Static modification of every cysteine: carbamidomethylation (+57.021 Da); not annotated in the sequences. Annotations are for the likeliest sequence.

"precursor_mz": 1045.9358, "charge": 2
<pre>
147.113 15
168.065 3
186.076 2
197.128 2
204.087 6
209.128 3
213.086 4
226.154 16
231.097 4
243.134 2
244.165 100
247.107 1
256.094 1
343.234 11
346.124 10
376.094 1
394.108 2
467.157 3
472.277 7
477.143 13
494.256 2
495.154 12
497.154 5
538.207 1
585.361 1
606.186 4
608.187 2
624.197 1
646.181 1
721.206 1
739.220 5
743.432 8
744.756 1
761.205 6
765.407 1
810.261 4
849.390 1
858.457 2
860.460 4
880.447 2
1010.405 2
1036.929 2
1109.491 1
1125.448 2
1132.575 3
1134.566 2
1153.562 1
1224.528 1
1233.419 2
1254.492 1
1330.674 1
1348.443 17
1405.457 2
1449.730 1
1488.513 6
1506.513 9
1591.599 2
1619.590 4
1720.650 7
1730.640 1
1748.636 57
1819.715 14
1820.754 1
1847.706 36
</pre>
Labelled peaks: y1 at 147.113; y2 at 244.165; b15 at 1847.706; y2-H2O at 226.154; a15 at 1819.715; precursor-H2O++ at 1036.929
Suggested sequence: (+42.01)-M(+15.99)EDPNPEENM(+15.99)KQQDSPK
ID confidence: 0.55
Neutral mass: 2089.857 Da

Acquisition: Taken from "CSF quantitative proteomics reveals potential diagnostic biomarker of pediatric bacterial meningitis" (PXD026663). Sample organism: Homo sapiens. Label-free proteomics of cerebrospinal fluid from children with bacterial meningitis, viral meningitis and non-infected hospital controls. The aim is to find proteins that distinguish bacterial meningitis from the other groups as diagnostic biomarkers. Recorded for this sample: material: cerebrospinal fluid. Proteolytic enzyme: trypsin. Analysis was carried out on Q Exactive. The software merged each recognised isotope cluster into one peak at charge 1.